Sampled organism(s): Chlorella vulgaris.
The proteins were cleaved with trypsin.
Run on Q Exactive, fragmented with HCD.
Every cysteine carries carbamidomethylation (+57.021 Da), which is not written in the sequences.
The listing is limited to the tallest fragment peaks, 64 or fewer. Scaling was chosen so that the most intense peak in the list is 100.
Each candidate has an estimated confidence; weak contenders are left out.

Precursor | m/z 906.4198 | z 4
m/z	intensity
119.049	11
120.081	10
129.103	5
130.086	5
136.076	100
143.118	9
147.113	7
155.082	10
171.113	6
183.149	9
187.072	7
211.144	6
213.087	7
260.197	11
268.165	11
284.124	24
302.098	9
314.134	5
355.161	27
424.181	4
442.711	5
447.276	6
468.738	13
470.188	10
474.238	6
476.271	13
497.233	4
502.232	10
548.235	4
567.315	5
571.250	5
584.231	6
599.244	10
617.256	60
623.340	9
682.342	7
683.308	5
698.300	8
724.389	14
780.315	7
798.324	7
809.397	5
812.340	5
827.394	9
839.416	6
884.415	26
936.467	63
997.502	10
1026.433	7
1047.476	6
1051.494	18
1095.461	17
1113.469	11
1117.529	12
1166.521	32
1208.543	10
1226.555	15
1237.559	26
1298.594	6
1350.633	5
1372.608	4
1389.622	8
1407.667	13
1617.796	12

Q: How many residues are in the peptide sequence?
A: Length: 35 residues.

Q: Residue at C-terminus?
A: K = lysine.

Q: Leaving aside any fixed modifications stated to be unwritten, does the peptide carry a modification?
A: Yes, deamidation on N2.

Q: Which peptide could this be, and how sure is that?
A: VN[+0.9840]GGPAGEDLDSLYPGEAFDPLGLADDPDTFSELK
Conf.: strong, 90%
Not ruled out: nothing close

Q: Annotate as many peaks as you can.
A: immonium F (120.081); y1-18 (129.103); y1-17 (130.086); immonium Y (136.076); internal LG-28 (143.118); y1 (147.113); internal GP (155.082); internal LG (171.113); internal PL-28 (183.149); internal GE (187.072); internal PL (211.144); internal DP (213.087); y2 (260.197); internal PLG (268.165); internal PGE (284.124); internal GED (302.098); internal PDT (314.134); internal PAGE (355.161); y8^2 (468.738); internal PAGED (470.188); y4 (476.271); b6 (497.233); internal PGEAF (502.232); internal PDTFS (548.235); internal PLGLAD (567.315); internal PGEAFD (617.256); y5 (623.340); y6 (724.389); b9-18 (780.315); b9 (798.324); y15^2 (809.397); y7 (839.416); y8 (936.467); b11 (1026.433); y9 (1051.494); b12-18 (1095.461); b12 (1113.469); y21^2 (1117.529); y10 (1166.521); b13-18 (1208.543); b13 (1226.555); y11 (1237.559); y12 (1350.633); b14 (1389.622); y13 (1407.667); y15 (1617.796)

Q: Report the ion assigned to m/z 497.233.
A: m/z 497.233 is due to b6, that is, the first 6 residues (VNGGPA), charge 1+.

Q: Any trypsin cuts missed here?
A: Zero missed sites.